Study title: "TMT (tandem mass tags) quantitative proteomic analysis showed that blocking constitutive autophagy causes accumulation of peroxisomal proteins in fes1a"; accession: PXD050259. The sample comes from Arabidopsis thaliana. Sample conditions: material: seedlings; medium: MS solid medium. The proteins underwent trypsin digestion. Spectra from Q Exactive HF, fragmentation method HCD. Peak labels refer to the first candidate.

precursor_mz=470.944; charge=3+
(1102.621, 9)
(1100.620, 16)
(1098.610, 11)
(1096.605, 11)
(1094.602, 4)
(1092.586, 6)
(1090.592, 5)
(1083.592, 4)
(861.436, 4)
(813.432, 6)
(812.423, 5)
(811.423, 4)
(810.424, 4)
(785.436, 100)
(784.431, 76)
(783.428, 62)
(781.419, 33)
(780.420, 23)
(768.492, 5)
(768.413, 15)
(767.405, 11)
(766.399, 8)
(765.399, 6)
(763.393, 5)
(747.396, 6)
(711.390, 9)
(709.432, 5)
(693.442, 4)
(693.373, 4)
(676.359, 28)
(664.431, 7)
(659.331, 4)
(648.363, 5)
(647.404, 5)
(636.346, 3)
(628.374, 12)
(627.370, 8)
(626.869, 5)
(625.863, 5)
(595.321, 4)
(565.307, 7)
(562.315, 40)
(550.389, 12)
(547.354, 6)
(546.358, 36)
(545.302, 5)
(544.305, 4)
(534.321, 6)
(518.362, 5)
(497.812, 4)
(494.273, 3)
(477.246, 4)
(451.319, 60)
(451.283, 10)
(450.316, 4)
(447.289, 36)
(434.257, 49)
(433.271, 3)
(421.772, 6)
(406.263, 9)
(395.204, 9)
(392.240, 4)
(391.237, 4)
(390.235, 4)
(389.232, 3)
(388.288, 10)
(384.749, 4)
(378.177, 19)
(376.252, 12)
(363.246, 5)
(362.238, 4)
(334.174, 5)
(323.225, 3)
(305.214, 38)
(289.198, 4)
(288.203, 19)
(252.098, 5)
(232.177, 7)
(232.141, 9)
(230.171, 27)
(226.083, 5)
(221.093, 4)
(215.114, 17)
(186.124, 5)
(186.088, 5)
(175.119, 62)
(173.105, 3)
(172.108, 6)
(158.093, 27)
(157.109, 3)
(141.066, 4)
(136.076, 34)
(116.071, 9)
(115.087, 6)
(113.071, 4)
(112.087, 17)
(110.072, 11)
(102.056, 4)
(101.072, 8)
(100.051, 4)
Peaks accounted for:
- 451.319: y1
- 550.389: y2
- 664.431: y3
- 434.257: b1
- 562.315: b2
- 676.359: b3
- 747.396: b4
- 861.436: b5
- 647.404: y3-NH3
- 544.305: b2-H2O
- 659.331: b3-NH3
- 406.263: a1
- 534.321: a2
- 648.363: a3
- 101.072: imm. Q
- 102.056: imm. E
- 305.214: cleaved tag
Shortlist: {"[TMTpro]-EQNANVK[TMTpro]": "99%"}
Modifications: a TMTpro tag on the N-terminus and a TMTpro tag on K7
Calculated mass: 1409.8124 Da
Observed mass: 1409.810 Da